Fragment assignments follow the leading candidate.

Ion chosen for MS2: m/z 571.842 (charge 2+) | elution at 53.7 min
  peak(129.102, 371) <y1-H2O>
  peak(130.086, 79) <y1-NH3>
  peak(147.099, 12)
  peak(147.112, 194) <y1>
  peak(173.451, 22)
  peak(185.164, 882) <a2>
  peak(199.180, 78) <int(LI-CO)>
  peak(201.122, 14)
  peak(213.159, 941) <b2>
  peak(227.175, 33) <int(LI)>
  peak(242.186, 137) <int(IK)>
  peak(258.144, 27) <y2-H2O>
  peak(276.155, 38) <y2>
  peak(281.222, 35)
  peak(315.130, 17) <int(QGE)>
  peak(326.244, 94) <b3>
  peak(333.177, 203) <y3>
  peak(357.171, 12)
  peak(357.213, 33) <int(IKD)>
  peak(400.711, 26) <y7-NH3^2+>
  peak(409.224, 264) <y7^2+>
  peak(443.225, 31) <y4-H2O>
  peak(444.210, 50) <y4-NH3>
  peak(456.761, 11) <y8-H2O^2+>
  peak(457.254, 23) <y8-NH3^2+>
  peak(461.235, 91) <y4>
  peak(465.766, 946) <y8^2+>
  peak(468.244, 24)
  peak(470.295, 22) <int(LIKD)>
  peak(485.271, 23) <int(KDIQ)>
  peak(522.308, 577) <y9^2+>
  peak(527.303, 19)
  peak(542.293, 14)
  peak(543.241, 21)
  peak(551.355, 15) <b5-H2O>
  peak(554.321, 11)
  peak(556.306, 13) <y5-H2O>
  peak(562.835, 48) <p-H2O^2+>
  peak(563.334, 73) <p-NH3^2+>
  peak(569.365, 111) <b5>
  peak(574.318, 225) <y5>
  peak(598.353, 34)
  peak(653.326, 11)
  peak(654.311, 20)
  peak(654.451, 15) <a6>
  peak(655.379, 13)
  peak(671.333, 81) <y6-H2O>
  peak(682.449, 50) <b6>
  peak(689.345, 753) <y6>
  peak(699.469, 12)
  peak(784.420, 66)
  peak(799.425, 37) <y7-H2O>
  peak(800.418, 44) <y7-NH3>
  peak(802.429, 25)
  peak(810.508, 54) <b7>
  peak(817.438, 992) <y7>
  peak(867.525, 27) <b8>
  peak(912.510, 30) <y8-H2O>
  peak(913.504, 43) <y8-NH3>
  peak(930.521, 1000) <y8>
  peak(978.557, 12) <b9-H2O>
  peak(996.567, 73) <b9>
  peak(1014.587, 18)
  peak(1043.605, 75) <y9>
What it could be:
1. VLIKDIQGEK (high, 99%)
Calculated monoisotopic mass: 1141.6707 Da | Explained intensity: 96% | Bond coverage: 9 of 9 | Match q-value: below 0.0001 | Observed mass: 1141.669 Da

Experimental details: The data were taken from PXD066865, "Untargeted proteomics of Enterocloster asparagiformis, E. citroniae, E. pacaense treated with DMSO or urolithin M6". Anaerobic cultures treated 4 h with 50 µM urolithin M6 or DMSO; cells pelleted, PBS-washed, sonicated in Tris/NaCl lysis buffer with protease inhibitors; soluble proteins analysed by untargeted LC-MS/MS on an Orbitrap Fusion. Conditions of this sample: material: cell lysate; treatment: vehicle (DMSO); time: 4 h. The protease here was trypsin. These spectra were measured on Orbitrap Fusion.